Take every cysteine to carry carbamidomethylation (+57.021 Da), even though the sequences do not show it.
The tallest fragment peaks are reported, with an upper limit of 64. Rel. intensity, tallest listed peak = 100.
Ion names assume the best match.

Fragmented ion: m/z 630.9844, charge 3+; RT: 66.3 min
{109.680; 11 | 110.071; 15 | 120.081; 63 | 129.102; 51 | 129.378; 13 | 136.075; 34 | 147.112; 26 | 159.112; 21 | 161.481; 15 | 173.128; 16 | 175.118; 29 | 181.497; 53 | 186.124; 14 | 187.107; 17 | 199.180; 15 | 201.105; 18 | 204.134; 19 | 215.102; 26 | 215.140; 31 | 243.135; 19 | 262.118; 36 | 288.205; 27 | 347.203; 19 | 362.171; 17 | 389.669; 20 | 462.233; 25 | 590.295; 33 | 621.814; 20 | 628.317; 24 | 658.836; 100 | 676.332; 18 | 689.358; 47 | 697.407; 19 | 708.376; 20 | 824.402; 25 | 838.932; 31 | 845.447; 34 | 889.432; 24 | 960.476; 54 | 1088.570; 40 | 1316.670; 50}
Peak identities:
- 175.118: y1 +R
- 347.203: y3 +AT
- 462.233: y4 +D
- 590.295: y5 +Q
- 689.358: y6 +V
- 845.447: y8 +GV
- 960.476: y9 +D
- 1088.570: y10 +K
- 1316.670: y12 +PM
- 658.836: y12^2+
- 708.376: y13^2+ +V
- 838.932: y15^2+ +FN
- 215.102: b2 +VD
- 362.171: b3 +F
- 187.107: a2
- 262.118: internal FN
- 628.317: internal PMKDGV
- 120.081: F immonium
Suggested sequence: VDFNVPMKDGVVQDATR
Probability: 0.99
Calculated mass: 1889.9305 Da | Matched intensity: 56% | Bond coverage: 12 of 16 | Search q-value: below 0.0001 | Protein's organism: Toxoplasma gondii

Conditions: organism=Toxoplasma gondii ME49. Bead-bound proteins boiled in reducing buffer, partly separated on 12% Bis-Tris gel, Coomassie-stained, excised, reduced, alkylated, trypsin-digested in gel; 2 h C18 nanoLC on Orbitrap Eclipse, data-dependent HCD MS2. Recorded for this sample: strain: ME49; extract: in-gel tryptic digest. Protease used: trypsin. Measurements were performed with Orbitrap Eclipse as the instrument.